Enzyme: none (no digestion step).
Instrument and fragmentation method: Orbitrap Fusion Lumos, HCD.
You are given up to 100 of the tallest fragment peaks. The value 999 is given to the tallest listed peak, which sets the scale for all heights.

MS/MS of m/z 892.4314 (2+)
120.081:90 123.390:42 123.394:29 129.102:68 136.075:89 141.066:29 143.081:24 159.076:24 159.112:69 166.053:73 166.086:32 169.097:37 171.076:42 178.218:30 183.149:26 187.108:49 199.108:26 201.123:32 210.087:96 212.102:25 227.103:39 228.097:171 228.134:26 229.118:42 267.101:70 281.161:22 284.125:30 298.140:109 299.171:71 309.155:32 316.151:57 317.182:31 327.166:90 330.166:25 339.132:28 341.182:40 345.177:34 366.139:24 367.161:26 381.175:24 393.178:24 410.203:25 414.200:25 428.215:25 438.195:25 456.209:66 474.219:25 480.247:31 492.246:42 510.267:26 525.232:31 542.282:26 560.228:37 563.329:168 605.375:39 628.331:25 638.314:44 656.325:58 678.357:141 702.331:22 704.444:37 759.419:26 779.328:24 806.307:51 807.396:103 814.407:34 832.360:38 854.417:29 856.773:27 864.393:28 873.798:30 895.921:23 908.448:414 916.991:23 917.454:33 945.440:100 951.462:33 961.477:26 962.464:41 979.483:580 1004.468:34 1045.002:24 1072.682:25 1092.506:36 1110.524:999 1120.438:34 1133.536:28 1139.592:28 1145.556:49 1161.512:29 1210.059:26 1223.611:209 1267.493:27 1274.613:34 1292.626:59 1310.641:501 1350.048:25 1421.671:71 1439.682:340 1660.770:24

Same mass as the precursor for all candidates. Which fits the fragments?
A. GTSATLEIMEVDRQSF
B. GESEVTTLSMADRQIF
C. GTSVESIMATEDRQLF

C fits best. The counts of b and y ions that match are 3 for A, 3 for B and 13 for C.

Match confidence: 0.99
Fragment ions:
y1 +F 166.09
y4 +RQL 563.33
y5 +D 678.36
y6 +E 807.40
y7 +T 908.45
y8 +A 979.48
y9 +M 1110.52
y10 +I 1223.61
y11 +S 1310.64
y12 +E 1439.68
b2 +GT 159.08
b4 +SV 345.18
b5 +E 474.22
y8-H2O 961.48
y8-NH3 962.46
y9-H2O 1092.51
y11-H2O 1292.63
y12-H2O 1421.67
b2-H2O 141.07
b3-H2O 228.10
b4-H2O 327.17
b5-H2O 456.21
b7-H2O 656.33
a4 317.18
internal SV-CO 159.11
internal SV-H2O 169.10
internal SV 187.11
internal SI 201.12
internal VE 229.12
internal SVE-H2O 298.14
internal SVE 316.15
internal ESI 330.17
Imm-F 120.08